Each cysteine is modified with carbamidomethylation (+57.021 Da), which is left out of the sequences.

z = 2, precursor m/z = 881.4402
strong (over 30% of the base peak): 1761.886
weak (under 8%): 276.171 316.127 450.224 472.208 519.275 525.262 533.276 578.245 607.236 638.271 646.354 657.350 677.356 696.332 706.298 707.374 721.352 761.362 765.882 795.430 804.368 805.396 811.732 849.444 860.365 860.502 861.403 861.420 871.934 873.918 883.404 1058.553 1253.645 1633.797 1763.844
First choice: KLEGNFDYYIKDTR
Reliability: fairly confident
Other contenders: none
Mods: none
Molecular formula: C80H120N20O25
Calculated mass: 1760.8733 Da
Bonds covered: 4 of 13
Organism: Chryseobacterium nematophagum
Measured neutral mass: 1760.866 Da
Residues whose order the peaks leave open: L2-E3, G4-Y8, Y9-D12, T13-R14
Labelled peaks: y2 +TR = 276.171, y6 = 795.430, y11++ = 696.332, y13 +LE = 1633.797, b5-NH3 = 525.262, b11-H2O++ = 677.356, parent = 1761.886

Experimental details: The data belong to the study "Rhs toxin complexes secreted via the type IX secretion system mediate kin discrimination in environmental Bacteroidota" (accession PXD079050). Species of origin: Chryseobacterium nematophagum. Recorded for this sample: material: culture supernatant (secreted proteins); genotype: wild type; time: overnight culture; extract: TCA precipitation. Cleaved with trypsin. Data acquired on timsTOF HT.